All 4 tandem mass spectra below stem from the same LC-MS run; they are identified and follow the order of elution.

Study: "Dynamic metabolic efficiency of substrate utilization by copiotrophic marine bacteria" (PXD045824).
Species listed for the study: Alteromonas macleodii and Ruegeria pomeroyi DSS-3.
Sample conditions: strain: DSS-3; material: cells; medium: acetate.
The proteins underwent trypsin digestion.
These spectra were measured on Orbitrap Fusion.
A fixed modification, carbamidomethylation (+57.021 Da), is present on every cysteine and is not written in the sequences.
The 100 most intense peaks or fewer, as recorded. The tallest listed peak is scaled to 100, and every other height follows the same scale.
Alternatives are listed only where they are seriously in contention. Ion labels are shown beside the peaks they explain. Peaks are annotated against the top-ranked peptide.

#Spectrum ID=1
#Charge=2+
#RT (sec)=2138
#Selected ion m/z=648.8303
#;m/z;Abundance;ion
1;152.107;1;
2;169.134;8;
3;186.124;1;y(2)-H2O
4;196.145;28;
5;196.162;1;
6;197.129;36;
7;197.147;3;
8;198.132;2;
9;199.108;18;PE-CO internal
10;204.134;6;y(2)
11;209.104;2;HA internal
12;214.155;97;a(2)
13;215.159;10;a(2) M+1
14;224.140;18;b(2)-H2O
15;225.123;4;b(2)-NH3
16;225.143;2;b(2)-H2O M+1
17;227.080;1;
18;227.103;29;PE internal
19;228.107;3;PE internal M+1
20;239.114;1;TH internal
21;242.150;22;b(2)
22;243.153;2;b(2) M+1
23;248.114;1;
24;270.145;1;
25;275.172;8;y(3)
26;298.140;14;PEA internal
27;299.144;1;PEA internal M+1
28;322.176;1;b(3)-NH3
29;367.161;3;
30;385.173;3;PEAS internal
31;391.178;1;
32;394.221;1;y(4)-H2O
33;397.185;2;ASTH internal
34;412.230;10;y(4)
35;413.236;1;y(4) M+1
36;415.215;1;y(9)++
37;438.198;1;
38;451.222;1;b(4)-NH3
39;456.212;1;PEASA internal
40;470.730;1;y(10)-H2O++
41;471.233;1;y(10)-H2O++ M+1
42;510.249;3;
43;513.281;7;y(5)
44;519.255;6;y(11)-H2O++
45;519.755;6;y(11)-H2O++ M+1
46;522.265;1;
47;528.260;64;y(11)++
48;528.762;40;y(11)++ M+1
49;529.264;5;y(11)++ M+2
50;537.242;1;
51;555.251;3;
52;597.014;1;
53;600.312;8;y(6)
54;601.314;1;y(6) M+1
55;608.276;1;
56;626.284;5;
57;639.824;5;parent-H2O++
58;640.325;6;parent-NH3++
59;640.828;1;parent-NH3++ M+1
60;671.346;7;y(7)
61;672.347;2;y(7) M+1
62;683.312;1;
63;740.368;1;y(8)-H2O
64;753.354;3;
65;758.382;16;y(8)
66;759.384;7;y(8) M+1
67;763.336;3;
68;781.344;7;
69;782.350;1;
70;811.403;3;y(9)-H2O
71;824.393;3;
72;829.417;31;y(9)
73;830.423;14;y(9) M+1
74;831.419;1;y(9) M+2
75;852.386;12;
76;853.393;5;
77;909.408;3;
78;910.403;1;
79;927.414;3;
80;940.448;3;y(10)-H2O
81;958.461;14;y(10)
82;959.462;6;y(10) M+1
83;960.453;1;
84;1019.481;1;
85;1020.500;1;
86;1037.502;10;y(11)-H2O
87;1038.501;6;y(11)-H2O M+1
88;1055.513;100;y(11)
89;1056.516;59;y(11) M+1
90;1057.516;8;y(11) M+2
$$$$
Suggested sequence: QIPEASASTHAGK
Est. probability: 99%
Could also be: none in contention
Calculated mass: 1295.6470 Da
Order not shown by the fragments: Q1-I2, G12-K13

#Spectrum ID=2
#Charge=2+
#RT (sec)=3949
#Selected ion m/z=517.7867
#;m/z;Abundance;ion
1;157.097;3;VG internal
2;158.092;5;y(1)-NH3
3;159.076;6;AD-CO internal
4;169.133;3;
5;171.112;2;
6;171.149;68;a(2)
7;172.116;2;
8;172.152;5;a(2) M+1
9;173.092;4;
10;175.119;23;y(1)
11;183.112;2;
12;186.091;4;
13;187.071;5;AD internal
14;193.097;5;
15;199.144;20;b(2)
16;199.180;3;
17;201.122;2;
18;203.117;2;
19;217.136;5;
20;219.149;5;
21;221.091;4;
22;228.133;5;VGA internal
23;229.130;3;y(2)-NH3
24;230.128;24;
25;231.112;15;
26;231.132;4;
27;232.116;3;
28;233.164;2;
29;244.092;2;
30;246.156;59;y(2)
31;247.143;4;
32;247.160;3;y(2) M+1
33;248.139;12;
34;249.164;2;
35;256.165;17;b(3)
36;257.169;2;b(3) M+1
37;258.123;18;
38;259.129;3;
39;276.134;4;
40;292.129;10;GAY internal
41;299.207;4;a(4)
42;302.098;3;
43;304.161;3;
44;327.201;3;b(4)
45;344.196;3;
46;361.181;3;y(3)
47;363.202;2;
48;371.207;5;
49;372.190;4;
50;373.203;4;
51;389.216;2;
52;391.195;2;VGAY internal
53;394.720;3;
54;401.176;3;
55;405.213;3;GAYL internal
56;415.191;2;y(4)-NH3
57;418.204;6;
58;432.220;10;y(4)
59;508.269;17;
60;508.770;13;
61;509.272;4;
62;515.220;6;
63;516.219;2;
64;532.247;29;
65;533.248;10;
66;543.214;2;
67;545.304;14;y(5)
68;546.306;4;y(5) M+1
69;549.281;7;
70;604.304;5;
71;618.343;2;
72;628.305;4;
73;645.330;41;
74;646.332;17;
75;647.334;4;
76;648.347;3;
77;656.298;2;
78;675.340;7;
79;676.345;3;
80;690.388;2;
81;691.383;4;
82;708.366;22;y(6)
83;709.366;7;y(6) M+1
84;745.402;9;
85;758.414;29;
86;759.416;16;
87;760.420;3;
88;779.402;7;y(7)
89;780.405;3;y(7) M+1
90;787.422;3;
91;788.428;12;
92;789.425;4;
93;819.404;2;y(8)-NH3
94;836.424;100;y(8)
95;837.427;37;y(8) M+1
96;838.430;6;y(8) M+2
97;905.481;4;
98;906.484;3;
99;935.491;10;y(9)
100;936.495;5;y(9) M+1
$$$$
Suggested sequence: VVGAYLADAR
Est. probability: 90%
Could also be: none in contention
Calculated mass: 1033.5556 Da
Order not shown by the fragments: none
Likely co-fragmented peptide: QFILNNER (2+, m/z 517.27): 276.134: b(2), 304.161: y(2), 389.216: b(3), 418.204: y(3), 532.247: y(4), 645.330: y(5), 758.414: y(6), 905.481: y(7)

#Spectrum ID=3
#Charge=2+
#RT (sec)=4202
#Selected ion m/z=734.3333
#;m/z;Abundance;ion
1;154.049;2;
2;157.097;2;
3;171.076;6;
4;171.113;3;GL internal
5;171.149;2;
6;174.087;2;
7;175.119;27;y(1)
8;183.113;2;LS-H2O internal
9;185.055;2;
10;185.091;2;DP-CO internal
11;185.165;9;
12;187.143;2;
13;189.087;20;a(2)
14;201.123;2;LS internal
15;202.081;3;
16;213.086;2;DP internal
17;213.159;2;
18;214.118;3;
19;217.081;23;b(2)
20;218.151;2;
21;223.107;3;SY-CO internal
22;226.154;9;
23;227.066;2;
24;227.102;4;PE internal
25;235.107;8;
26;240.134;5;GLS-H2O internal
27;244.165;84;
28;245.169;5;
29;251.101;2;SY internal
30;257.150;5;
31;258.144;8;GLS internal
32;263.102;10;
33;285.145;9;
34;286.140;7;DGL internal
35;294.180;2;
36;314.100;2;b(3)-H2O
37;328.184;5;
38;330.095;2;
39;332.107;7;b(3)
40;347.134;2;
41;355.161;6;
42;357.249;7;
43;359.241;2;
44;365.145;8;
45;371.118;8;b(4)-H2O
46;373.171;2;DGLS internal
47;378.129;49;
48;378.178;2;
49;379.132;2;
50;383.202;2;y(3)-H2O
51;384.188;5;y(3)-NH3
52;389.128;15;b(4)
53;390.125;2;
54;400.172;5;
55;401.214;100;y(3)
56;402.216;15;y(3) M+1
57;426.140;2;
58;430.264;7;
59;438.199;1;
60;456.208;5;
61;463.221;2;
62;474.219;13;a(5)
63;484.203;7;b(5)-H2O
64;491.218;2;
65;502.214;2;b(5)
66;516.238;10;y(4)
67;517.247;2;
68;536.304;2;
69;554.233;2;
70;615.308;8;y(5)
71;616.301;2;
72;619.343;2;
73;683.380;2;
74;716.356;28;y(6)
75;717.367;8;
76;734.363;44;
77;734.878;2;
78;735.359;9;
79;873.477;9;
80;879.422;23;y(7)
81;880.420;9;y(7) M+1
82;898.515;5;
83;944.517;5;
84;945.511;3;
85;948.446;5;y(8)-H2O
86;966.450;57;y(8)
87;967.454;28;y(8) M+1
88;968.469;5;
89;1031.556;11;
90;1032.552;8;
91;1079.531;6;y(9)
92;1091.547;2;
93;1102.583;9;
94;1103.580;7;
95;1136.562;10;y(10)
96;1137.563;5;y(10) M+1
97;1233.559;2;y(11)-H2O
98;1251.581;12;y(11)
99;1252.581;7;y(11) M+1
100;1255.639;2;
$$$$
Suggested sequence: SEDGLSYTVDPER
Est. probability: 99%
Could also be: none in contention
Calculated mass: 1466.6525 Da
Order not shown by the fragments: S1-E2, P11-E12

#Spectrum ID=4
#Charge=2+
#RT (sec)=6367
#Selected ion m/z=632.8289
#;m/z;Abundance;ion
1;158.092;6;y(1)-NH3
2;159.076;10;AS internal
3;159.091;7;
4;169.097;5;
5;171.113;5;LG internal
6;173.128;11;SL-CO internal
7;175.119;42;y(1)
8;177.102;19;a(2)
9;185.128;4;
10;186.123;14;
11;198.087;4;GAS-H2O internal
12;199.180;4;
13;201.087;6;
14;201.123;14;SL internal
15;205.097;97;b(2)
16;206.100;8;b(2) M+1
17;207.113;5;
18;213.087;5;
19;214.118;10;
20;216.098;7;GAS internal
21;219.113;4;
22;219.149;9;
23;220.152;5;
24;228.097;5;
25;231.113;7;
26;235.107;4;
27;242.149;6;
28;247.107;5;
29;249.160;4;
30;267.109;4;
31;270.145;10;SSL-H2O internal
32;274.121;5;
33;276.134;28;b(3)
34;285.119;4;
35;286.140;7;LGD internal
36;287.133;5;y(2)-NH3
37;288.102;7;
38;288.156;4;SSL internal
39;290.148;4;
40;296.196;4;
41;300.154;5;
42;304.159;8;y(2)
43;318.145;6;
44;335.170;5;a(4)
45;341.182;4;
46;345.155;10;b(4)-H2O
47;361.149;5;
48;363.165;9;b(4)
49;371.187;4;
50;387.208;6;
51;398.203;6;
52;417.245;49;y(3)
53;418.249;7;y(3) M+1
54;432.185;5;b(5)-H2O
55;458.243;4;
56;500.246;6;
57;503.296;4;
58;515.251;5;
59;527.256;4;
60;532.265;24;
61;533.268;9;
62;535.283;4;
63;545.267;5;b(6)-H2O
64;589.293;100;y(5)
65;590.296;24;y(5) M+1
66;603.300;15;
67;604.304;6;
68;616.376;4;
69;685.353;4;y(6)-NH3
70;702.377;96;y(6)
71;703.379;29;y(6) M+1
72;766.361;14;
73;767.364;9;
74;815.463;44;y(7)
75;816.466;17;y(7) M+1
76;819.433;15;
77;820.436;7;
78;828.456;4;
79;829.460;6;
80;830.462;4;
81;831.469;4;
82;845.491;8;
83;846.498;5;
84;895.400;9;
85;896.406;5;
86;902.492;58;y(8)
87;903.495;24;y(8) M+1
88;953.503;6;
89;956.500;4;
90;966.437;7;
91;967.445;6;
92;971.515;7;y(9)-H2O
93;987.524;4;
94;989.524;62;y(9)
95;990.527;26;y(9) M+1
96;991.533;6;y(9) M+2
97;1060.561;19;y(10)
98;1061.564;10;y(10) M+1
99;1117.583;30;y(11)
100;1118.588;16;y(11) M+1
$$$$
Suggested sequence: FGASSLLGDIER
Est. probability: 99%
Could also be: none in contention
Calculated mass: 1263.6459 Da
Order not shown by the fragments: G8-D9